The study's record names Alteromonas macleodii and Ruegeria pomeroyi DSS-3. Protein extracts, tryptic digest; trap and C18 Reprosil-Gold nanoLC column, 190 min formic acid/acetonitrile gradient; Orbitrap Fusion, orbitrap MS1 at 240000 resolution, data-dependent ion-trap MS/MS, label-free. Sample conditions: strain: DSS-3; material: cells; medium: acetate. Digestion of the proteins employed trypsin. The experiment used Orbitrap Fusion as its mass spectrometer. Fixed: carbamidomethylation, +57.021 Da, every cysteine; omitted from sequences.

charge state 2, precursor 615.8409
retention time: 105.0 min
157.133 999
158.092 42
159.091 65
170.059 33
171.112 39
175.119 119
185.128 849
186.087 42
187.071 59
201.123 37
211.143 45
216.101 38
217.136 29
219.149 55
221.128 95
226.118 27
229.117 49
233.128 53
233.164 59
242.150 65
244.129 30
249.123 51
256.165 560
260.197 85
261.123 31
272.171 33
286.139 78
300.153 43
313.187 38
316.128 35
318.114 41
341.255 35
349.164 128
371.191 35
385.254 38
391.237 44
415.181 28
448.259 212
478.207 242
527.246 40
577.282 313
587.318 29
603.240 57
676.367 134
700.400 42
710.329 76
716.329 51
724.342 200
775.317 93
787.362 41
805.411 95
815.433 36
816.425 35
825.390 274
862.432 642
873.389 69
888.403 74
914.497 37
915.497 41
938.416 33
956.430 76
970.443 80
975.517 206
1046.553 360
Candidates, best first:
1) AIALGEVEGMIK (high, 99%)
Modifications: none | Mass error: -1.4 ppm | Cleavages seen: 8 of 11 | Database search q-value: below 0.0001 | Source protein: Dihydrolipoyl dehydrogenase (SPO2222, Q5LRA7) | Organism: Ruegeria pomeroyi | Stretches of unproven order: A1-I2, V7-E8, I11-K12
Peak labels: 157.133: a2; 171.112: internal LG; 185.128: b2; 187.071: internal GE; 201.123: internal EV-CO; 229.117: internal EV; 242.150: internal ALG; 256.165: b3; 260.197: y2; 286.139: internal GEV; 300.153: internal LGE; 318.114: internal EGM; 371.191: internal ALGE; 391.237: y3; 415.181: internal GEVE; 448.259: y4; 676.367: y6; 805.411: y7; 862.432: y8; 975.517: y9; 1046.553: y10